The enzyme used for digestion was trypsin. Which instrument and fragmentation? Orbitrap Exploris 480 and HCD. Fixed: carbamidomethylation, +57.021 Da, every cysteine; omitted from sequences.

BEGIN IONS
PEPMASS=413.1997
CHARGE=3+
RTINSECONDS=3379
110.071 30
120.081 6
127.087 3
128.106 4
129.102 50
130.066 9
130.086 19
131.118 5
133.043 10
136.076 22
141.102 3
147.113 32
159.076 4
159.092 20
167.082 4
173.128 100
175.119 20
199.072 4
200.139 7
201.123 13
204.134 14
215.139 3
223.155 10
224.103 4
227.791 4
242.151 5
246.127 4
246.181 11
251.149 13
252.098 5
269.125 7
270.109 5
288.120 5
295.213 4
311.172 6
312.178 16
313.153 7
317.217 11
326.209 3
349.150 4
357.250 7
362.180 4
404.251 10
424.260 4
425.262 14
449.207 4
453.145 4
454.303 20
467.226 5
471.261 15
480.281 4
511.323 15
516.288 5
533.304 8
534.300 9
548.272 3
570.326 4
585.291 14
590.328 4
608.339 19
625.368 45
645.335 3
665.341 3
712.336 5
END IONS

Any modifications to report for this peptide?
Negative.

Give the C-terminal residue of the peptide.
Arginine, symbol R.

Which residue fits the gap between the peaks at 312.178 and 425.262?
The spacing comes out at 113.084. That corresponds to leucine or isoleucine (L/I), residue mass 113.084.

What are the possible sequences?
HLESWCIHR
How sure: 99%

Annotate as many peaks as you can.
110.07	imm(H)
133.04	imm(C(cam))
159.09	imm(W)
175.12	y1
223.16	a2
251.15	b2
312.18	y2
362.18	b3-H2O
425.26	y3
467.23	b4
585.29	y4
Another precursor seems to contribute: SLNGPPLK (2+, m/z 413.24): y1 147.11, b2 201.12, y3 357.25, y4 454.30, y5 511.32, y6 625.37